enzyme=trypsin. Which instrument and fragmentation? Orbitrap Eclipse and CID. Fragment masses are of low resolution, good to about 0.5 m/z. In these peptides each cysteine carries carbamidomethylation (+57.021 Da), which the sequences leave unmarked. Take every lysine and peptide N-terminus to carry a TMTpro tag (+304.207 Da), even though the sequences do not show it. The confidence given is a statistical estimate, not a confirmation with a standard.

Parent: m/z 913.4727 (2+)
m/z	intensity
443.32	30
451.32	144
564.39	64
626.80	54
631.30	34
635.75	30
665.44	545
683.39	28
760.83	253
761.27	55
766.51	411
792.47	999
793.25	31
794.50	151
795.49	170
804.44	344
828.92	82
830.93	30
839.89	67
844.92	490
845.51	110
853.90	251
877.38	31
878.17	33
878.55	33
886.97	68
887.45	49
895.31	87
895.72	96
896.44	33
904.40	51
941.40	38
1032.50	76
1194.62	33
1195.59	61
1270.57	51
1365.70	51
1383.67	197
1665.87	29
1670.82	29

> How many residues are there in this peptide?
14 residues in total.

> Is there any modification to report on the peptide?
No, there is none to report.

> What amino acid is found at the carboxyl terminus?
Threonine [T].

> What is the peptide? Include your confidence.
FNLDFGGNTLHSVT
How sure: 0.99
Alternatives: none found

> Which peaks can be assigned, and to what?
1032.50 = y10, 794.50 = b4, 941.40 = b5 +F, 1270.57 = b9, 1383.67 = b10 +L, 760.83 = b11²⁺ +H, 804.44 = b12²⁺ +S, 853.90 = b13²⁺ +V, 1365.70 = b10-H2O, 795.49 = b12-H2O²⁺, 844.92 = b13-H2O²⁺, 766.51 = a4, 904.40 = precursor-H2O²⁺

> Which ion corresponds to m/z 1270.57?
It is b9 at m/z 1270.57: the first 9 residues (FNLDFGGNT), charge 1+.

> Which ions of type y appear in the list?
y10.